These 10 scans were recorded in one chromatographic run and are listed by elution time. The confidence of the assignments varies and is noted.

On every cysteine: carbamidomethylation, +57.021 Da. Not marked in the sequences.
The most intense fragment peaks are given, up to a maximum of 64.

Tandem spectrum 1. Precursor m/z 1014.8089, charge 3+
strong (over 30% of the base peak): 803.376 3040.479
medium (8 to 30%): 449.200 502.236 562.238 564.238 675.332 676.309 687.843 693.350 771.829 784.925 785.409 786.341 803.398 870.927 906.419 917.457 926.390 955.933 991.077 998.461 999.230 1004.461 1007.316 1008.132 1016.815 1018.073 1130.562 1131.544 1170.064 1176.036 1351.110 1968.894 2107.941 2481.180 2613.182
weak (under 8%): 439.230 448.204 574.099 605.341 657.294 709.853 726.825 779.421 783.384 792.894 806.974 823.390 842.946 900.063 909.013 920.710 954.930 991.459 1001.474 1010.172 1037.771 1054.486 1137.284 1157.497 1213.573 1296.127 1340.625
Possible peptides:
  DLLSTYEYDGDNSPVIQGSALGALN(+0.98)GDEK | 0.20
  DLLSTYEYDGDNSPVIQ(+0.98)GSALGALNGDEK | 0.05
  none of these | 0.75
Peak annotations (first sequence): 2107.941 b20-H2O, 917.457 y9, 675.332 b6-H2O, 693.350 b6, 785.409 y16²⁺, 1351.110 y26²⁺, 676.309 y6, 448.204 y4, 1157.497 b10

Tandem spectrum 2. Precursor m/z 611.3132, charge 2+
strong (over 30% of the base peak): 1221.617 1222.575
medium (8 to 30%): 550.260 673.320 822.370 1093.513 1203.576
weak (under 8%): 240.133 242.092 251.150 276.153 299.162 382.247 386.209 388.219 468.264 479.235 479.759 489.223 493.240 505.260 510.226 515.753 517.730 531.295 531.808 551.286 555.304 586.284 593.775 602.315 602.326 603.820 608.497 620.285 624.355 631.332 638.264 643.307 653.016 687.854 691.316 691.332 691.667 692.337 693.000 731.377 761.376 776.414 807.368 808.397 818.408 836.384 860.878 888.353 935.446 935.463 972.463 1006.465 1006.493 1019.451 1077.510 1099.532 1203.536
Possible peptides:
  KSALMAESQQ(+0.98)K | 0.90
Peak annotations: 1221.617 parent, 1093.513 y10, 673.320 y6-H2O, 822.370 y7, 731.377 b7, 620.285 y5, 602.326 b6, 691.332 y6, 602.315 parent-H2O²⁺, 276.153 y2, 531.295 b5, 935.446 y8, 1006.493 y9, 382.247 b4-H2O, 818.408 b8

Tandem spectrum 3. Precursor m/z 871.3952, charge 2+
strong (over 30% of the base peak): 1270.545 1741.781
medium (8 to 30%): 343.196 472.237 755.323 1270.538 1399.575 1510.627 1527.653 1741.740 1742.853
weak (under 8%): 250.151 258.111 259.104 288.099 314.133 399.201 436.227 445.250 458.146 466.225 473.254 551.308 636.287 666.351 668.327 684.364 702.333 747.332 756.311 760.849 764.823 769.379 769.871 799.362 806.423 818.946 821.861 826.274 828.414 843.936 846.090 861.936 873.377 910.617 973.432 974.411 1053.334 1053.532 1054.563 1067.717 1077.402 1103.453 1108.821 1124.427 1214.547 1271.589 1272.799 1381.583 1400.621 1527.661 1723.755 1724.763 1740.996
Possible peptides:
  VDKEN(+0.98)CRPDEVHDK | 0.35
  none of these | 0.65
Peak annotations: 1741.781 parent, 1270.545 y10, 472.237 b4, 343.196 b3, 1399.575 y11, 1510.627 y12-NH3, 755.323 y12-H2O²⁺, 1381.583 y11-H2O, 399.201 y3, 821.861 y13²⁺, 1527.661 y12

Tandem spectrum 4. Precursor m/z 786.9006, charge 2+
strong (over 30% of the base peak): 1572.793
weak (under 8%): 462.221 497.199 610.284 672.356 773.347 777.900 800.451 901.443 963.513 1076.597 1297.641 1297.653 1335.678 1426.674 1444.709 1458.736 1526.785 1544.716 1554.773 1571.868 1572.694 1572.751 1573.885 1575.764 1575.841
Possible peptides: none found

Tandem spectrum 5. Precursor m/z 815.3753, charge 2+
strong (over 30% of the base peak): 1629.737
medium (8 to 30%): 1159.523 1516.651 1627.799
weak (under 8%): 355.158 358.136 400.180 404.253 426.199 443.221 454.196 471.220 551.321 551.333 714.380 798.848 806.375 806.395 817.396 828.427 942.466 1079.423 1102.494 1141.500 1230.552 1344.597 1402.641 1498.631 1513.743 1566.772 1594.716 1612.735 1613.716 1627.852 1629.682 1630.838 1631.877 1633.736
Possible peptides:
  IN(+0.98)GNAGCNNYFGTVK | 0.98
Peak annotations: 1629.737 parent, 1159.523 y10, 1516.651 y14, 1230.552 y11, 551.321 y5, 404.253 y4, 942.466 y8, 714.380 y6, 1498.631 y14-H2O, 358.136 int. N(+0.98)GNA, 1102.494 y9, 806.375 parent-H2O²⁺, 828.427 y7, 1344.597 y12, 471.220 b5, 1079.423 b10, 1141.500 y10-H2O, 454.196 b5-NH3, 400.180 b4

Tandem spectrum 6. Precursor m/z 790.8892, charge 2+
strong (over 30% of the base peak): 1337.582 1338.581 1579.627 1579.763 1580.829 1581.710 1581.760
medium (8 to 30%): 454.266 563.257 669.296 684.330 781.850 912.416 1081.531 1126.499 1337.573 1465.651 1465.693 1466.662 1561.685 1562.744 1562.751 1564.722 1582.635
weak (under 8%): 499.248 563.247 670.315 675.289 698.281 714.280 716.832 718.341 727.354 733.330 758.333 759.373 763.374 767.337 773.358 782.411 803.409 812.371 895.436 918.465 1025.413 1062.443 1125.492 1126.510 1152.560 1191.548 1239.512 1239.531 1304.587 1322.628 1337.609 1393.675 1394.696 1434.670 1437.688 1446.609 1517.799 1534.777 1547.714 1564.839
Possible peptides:
  NALEAYNTTNLAER selected as M+1 | 0.35
  WVFNEGSGGKRTDK | 0.05
  none of these | 0.60
Peak annotations (first sequence): 1579.763 parent, 1081.531 y9, 1152.560 y10, 918.465 y8, 499.248 b5, 1394.696 y12

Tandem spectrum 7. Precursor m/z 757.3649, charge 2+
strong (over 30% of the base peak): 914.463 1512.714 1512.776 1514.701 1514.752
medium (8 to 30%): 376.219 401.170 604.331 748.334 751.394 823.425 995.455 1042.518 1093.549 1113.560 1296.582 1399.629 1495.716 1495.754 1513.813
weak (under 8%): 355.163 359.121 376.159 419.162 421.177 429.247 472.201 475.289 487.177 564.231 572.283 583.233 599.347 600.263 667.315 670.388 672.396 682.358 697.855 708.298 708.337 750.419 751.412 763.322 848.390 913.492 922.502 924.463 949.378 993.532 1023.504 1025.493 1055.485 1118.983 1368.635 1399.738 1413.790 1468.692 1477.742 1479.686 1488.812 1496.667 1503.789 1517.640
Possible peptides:
  LGDDAQYFQ(+0.98)VSAAK | 0.99
Peak annotations: 914.463 y8, 751.394 y7, 1042.518 y9, 604.331 y6, 1113.560 y10, 401.170 b4, 376.219 y4, 1296.582 b12, 359.121 int. GDDA, 600.263 b6, 763.322 b7, 472.201 b5, 1025.493 y9-NH3, 475.289 y5, 583.233 b6-NH3

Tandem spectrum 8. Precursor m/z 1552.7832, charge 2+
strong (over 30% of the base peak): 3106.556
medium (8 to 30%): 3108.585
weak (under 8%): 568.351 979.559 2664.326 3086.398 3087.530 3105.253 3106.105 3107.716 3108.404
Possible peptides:
  VINDYDKYSVLIEGNTDNAPLNSPNLPK selected as M+1 | 0.20
  VIN(+0.98)DYDKYSVLIEGNTDNAPLNSPNLPK | 0.15
  VINDYDKYSVLIEGNTDN(+0.98)APLNSPNLPK | 0.10
  VINDYDKYSVLIEGN(+0.98)TDNAPLNSPNLPK | 0.10
  none of these | 0.45
Peak annotations (first sequence): 568.351 y5, 979.559 y9

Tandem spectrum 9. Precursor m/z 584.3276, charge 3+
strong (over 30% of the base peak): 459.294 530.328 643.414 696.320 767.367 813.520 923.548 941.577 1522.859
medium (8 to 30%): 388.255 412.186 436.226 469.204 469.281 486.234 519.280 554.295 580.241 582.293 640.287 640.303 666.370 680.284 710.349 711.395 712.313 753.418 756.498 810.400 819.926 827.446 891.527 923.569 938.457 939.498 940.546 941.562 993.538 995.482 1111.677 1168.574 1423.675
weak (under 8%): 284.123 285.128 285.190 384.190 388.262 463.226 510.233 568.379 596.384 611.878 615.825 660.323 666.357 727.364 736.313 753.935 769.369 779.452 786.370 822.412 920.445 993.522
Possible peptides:
  VQ(+0.98)PADQGLQGLIAAGLAK | 0.65
  VQPADQ(+0.98)GLQGLIAAGLAK | 0.30
Peak annotations (first sequence): 813.520 y9, 643.414 y7, 1522.859 y16, 530.328 y6, 459.294 y5, 941.577 y10, 582.293 int. PADQGL, 810.400 b8, 756.498 y8, 995.482 b10, 640.287 b6, 469.204 int. PADQG, 680.284 b7-NH3, 753.418 y16-NH3²⁺, 938.457 b9, 1111.677 y12, 388.255 y4, 284.123 int. PAD, 920.445 b9-H2O

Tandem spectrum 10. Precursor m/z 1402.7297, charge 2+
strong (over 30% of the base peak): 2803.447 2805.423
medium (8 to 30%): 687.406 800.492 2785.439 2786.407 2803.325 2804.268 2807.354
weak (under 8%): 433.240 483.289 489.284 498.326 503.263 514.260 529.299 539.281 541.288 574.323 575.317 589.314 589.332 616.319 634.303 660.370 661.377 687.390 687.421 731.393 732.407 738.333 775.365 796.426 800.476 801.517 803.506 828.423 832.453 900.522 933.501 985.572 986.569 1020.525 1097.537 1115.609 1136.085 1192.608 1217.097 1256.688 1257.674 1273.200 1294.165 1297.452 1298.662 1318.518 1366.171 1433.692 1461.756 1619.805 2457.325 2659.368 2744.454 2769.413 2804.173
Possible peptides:
  FAEILLINAEAAN(+0.98)ELGNSTTAATNLNK | 0.30
  FAEILLINAEAANELGN(+0.98)STTAATNLNK | 0.25
  FAEILLINAEAANELGNSTTAATNLNK selected as M+1 | 0.20
  FAEILLIN(+0.98)AEAANELGNSTTAATNLNK | 0.05
  none of these | 0.20
Peak annotations (first sequence): 800.492 b7, 687.406 b6, 589.332 y5, 832.453 y8, 660.370 y6, 574.323 b5, 1020.525 y10, 933.501 y9, 985.572 b9, 731.393 y7, 1256.688 b12, 1619.805 y16

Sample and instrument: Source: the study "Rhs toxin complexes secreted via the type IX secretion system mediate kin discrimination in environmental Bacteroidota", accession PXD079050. Origin (species): Chryseobacterium nematophagum. Recorded for this sample: material: culture supernatant (secreted proteins); time: overnight culture; extract: TCA precipitation. Digestion: trypsin. The instrument was timsTOF HT.